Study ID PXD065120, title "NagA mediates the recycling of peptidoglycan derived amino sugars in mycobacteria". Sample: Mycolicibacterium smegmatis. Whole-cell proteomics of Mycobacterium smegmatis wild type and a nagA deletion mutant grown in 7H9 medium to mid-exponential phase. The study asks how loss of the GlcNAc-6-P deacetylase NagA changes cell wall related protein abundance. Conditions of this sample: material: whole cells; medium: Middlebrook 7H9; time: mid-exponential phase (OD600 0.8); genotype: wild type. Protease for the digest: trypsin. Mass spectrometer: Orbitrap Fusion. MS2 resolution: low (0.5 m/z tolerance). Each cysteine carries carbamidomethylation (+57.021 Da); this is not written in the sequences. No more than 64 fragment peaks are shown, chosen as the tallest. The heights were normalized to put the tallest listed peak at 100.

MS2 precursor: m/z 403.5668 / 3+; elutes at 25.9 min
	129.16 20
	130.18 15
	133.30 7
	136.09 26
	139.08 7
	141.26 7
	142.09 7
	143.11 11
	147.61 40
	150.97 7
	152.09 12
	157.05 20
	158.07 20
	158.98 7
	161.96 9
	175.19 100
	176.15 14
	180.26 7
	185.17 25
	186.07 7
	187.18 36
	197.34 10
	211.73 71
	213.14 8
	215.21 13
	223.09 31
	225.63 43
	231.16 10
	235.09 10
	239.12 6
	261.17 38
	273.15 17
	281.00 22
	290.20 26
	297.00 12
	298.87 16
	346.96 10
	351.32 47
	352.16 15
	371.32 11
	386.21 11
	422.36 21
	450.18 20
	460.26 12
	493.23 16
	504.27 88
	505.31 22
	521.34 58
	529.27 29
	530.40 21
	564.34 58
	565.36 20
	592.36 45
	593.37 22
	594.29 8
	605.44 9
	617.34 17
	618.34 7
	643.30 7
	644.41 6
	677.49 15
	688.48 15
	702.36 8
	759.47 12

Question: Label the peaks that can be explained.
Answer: y1 at 175.19, y2 at 290.20, y4 at 504.27, y5 at 617.34, y6 at 688.48, y7 at 759.47, b2++ at 147.61, b3 at 351.32, b4++ at 225.63, b5 at 521.34, b5++ at 261.17, b6 at 592.36, b6++ at 297.00, b9++ at 460.26, y2-NH3 at 273.15, y3-NH3 at 386.21, a1 at 129.16, b3 13C at 352.16, y4 13C at 505.31, b6 13C at 593.37, y5 13C at 618.34

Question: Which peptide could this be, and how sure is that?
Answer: RHGVAAITLDR (99%)